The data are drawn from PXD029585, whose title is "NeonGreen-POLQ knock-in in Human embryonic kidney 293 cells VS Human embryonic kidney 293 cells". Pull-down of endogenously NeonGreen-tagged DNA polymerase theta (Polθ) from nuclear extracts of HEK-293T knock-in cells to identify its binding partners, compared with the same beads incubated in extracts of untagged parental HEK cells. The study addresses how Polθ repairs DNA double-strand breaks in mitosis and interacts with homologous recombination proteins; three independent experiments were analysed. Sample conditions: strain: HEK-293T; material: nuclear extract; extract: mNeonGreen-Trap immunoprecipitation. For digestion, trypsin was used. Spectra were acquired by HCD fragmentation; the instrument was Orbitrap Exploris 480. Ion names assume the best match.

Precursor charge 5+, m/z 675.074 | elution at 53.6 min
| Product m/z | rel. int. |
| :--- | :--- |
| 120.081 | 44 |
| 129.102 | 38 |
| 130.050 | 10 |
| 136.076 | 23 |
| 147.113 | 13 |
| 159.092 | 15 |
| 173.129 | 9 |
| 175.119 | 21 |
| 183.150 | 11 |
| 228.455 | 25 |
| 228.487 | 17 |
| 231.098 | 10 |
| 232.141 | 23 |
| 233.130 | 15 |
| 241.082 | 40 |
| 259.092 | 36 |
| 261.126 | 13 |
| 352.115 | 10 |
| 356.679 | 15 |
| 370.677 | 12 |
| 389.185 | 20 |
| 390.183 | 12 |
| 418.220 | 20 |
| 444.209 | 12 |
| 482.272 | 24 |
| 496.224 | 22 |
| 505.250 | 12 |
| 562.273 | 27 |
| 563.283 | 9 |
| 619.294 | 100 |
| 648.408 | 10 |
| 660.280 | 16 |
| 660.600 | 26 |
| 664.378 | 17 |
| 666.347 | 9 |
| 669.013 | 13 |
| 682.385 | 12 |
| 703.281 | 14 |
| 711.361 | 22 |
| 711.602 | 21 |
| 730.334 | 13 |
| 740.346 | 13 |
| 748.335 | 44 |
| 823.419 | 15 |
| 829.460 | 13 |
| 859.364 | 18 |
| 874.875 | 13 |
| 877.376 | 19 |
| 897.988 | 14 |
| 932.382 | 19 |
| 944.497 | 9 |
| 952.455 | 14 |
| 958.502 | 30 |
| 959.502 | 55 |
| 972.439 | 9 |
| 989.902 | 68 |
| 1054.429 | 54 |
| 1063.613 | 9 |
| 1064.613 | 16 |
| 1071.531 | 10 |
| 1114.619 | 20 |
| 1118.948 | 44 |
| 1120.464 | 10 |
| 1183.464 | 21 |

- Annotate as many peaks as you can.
  immonium F 120.081, immonium W 159.092, y1 175.119, internal EE-CO 231.098, y2 232.141, internal EE-H2O 241.082, internal EE 259.092, b6 2+ 370.677, y3 418.220, b7 2+ 444.209, b4 496.224, y4 505.250, y5 562.273, y6 619.294, b17 3+ 660.280, b18 3+ 703.281, y7-H2O 730.334, b6 740.346, y7 748.335, y8-H2O 859.364, b15 2+ 874.875, y8 877.376, b16 2+ 932.382, b17 2+ 989.902, b18 2+ 1054.429, b19 2+ 1118.948, b20 2+ 1183.464

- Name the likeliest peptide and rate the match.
  SHRDPFFGGMTRDEDDDEEEEEEGGSWGR, high

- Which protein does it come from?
  HCLS1-associated protein X-1 (HAX1, O00165), residues 18 to 46.